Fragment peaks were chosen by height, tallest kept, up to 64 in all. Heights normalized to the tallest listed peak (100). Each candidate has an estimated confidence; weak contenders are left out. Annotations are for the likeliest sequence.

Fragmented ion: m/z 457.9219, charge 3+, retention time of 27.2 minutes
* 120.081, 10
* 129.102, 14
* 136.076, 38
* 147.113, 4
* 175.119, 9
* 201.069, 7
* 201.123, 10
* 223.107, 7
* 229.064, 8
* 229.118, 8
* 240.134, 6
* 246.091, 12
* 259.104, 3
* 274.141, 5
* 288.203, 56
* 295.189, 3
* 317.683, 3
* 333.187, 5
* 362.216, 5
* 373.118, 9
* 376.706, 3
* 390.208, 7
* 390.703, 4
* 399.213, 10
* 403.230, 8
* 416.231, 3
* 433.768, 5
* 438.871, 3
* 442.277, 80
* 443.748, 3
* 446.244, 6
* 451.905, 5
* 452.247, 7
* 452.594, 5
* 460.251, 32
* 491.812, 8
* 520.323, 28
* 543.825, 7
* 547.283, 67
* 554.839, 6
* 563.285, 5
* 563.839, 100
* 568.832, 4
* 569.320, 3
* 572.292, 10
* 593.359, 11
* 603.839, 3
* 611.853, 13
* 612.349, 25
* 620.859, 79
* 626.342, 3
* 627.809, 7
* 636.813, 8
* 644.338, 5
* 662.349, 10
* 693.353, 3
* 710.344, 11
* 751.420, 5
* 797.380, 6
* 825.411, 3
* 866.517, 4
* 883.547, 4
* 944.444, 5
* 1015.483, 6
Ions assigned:
175.119 y1
883.547 y8
442.277 y8^2+
491.812 y9^2+
520.323 y10^2+
563.839 y11^2+
620.859 y12^2+
246.091 b2
866.517 y8-NH3
433.768 y8-NH3^2+
554.839 y11-H2O^2+
611.853 y12-H2O^2+
612.349 y12-NH3^2+
229.064 b2-NH3
373.118 b4-NH3
452.247 precursor-NH3^3+
259.104 int. NSG
Interpretation: MNSGVPATLAVRR
Assignment confidence: 0.99
Modified residues: none
Share of listed intensity explained: 47%
Order not shown by the fragments: P6-R12

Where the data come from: Sample details: run type: standard. Acquired with HCD fragmentation. The peptides are synthetic standards.